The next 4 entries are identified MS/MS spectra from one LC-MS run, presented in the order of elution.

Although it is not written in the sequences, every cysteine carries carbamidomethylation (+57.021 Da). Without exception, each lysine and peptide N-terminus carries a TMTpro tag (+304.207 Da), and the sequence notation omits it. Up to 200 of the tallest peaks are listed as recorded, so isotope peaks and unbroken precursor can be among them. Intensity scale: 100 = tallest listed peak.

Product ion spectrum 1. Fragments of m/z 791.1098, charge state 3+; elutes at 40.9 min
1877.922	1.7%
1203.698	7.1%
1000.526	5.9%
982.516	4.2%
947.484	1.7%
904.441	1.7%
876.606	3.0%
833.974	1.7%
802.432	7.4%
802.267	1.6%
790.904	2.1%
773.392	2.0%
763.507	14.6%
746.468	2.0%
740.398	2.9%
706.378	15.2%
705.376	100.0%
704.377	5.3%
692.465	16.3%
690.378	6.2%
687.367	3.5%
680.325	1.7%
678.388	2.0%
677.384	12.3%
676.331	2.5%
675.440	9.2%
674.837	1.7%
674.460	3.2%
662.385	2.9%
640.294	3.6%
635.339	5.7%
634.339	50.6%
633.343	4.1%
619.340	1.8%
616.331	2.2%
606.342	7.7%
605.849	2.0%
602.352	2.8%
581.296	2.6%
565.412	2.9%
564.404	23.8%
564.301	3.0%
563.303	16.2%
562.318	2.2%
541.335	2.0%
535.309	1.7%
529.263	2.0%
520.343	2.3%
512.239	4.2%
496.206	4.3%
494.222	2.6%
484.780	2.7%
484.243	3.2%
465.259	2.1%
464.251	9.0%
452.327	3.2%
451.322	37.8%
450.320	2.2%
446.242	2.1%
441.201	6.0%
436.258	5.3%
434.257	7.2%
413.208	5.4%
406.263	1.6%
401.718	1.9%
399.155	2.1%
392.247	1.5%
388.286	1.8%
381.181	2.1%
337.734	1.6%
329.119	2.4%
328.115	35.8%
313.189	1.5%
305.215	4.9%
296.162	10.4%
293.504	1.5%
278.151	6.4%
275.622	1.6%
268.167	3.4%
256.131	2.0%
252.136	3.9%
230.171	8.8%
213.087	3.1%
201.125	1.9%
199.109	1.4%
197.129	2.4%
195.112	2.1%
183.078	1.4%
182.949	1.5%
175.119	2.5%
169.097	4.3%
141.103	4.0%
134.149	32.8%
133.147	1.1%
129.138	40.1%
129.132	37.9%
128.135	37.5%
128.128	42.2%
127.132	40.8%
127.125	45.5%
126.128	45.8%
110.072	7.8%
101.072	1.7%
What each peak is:
451.322 → y1 +K
564.404 → y2 +L
692.465 → y3 +Q
763.507 → y4 +A
1203.698 → y8
602.352 → y8 2+
833.974 → y13 2+
434.257 → b1 +E
563.303 → b2 +E
634.339 → b3 +A
705.376 → b4 +A
802.432 → b5 +P
1000.526 → b7 +PT
674.460 → y3-H2O
675.440 → y3-NH3
746.468 → y4-NH3
677.384 → y10-H2O 2+
616.331 → b3-H2O
687.367 → b4-H2O
982.516 → b7-H2O
406.263 → a1
535.309 → a2
606.342 → a3
141.103 → int(AP-CO)
169.097 → int(AP)
195.112 → int(PP)
199.109 → int(PT)
213.087 → int(PD)
278.151 → int(PPT-H2O)
296.162 → int(PPT)
313.189 → int(LAQ)
328.115 → int(PDD)
381.181 → int(PAPD)
399.155 → int(APDD)
441.201 → int(PDDL)
464.251 → int(PPTPA)
496.206 → int(PAPDD)
512.239 → int(PDDLA)
640.294 → int(PDDLAQ)
101.072 → Q immonium
305.215 → whole tag
126.128 → tag reporter
127.125 → tag reporter
127.132 → tag reporter
128.128 → tag reporter
128.135 → tag reporter
129.132 → tag reporter
129.138 → tag reporter
133.147 → tag reporter
134.149 → tag reporter
329.119 → int(PDD) iso1
452.327 → y1 iso1
465.259 → int(PPTPA) iso1
564.301 → b2 iso1
565.412 → y2 iso1
635.339 → b3 iso1
706.378 → b4 iso1
Candidate sequences: {"EEAAPPTPAPDDLAQLK": 0.99}
Protein: Protein LYRIC (Mtdh, Q80WJ7); Residues: 90-106

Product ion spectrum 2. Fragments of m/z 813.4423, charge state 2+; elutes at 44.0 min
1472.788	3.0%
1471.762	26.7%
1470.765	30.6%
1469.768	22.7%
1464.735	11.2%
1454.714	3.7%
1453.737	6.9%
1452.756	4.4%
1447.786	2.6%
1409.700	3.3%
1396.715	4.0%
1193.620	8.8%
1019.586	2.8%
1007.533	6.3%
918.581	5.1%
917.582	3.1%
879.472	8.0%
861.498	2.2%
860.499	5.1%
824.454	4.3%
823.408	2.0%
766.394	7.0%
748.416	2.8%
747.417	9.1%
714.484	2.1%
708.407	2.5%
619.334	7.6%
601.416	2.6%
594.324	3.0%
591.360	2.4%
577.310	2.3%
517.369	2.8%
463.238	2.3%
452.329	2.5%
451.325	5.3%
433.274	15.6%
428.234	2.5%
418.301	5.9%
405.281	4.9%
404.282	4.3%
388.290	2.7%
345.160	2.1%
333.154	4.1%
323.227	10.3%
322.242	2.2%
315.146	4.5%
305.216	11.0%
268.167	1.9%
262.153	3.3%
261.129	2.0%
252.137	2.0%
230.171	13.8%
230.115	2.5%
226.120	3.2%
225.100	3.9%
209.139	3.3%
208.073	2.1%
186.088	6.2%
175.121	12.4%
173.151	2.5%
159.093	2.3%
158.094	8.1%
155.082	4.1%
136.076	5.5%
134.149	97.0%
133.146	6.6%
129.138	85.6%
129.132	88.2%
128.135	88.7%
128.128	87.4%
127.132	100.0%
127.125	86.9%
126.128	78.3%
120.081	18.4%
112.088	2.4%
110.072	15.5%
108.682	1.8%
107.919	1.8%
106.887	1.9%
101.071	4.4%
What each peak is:
175.121 → y1 +R
262.153 → y2 +S
766.394 → y7
879.472 → y8 +L
1007.533 → y9 +Q
1193.620 → y10 +W
433.274 → b1 +Q
747.417 → b3 +WQ
860.499 → b4 +L
158.094 → y1-NH3
405.281 → a1
591.360 → a2
428.234 → int(WQL)
101.071 → Q immonium
112.088 → R-NH3 immonium
120.081 → F immonium
159.093 → W immonium
305.216 → whole tag
126.128 → tag reporter
127.125 → tag reporter
127.132 → tag reporter
128.128 → tag reporter
128.135 → tag reporter
129.132 → tag reporter
129.138 → tag reporter
133.146 → tag reporter
134.149 → tag reporter
748.416 → b3 iso1
861.498 → b4 iso1
Candidate sequences: {"QWQLFGTQASR": 0.99}
Protein: Coiled-coil domain-containing protein 85B (Ccdc85b, Q6PDY0); Residues: 97-107

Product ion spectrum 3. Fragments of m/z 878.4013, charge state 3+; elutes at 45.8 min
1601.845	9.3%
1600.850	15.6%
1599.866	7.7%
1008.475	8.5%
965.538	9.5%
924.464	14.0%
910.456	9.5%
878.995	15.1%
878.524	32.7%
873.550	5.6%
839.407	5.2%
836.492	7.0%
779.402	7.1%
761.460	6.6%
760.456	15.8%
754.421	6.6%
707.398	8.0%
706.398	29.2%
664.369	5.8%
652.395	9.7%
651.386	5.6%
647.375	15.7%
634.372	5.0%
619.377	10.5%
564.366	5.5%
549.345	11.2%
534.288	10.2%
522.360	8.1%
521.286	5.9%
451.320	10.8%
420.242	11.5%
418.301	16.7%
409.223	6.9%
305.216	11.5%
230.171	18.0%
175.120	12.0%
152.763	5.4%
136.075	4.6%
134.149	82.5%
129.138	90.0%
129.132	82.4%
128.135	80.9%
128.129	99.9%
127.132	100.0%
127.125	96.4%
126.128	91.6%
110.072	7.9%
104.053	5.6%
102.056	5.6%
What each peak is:
175.120 → y1 +R
409.223 → y3 +SF
706.398 → y6 +PSL
924.464 → y8 +SM
418.301 → b1 +L
549.345 → b2 +M
664.369 → b3 +D
779.402 → b4 +D
1008.475 → b6 +ND
102.056 → E immonium
104.053 → M immonium
305.216 → whole tag
126.128 → tag reporter
127.125 → tag reporter
127.132 → tag reporter
128.129 → tag reporter
128.135 → tag reporter
129.132 → tag reporter
129.138 → tag reporter
134.149 → tag reporter
707.398 → y6 iso1
Candidate sequences: {"LMDDNDSENNQESMPSLSFR": 0.90}
Protein: A-type voltage-gated potassium channel KCND3 (Kcnd3, Q9Z0V1); Residues: 147-166

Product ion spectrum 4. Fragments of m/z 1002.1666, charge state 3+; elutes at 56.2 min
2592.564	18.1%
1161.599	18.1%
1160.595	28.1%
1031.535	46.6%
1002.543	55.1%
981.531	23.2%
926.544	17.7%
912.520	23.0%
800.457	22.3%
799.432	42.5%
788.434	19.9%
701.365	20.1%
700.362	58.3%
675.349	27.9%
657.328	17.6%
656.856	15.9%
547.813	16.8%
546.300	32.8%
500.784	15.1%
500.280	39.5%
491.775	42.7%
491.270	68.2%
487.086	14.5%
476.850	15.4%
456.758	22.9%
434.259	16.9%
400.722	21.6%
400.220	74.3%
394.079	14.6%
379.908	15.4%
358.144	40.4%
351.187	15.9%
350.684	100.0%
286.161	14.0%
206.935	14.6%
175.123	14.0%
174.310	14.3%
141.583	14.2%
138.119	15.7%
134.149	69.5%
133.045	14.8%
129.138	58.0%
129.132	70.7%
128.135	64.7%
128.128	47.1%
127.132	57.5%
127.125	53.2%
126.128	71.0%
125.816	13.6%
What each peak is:
175.123 → y1 +R
546.300 → y5
675.349 → y6 +E
788.434 → y7 +L
1031.535 → y9 +GW
1160.595 → y10 +E
434.259 → b1 +E
286.161 → b2 2+ +H
700.362 → b3 +E
350.684 → b3 2+
799.432 → b4 +V
400.220 → b4 2+
912.520 → b5 +L
456.758 → b5 2+
500.280 → b6 2+ +S
657.328 → y6-H2O
981.531 → b6-H2O
491.270 → b6-H2O 2+
547.813 → b7-H2O 2+
133.045 → C(cam) immonium
126.128 → tag reporter
127.125 → tag reporter
127.132 → tag reporter
128.128 → tag reporter
128.135 → tag reporter
129.132 → tag reporter
129.138 → tag reporter
134.149 → tag reporter
351.187 → b3 2+ iso1
400.722 → b4 2+ iso1
491.775 → b6-H2O 2+ iso1
500.784 → b6 2+ iso1
701.365 → b3 iso1
1161.599 → y10 iso1
Candidate sequences: {"EHEVLSLCSEQDIEGWLEGINSR": 0.90}
Protein: Sorting nexin-18 (Snx18, Q91ZR2); Residues: 23-45

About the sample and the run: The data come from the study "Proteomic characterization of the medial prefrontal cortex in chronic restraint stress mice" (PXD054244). The sample was sourced from Mus musculus. Conditions of this sample: material: medial prefrontal cortex. Enzymatic digestion was performed using trypsin. Spectra from Orbitrap Fusion Lumos.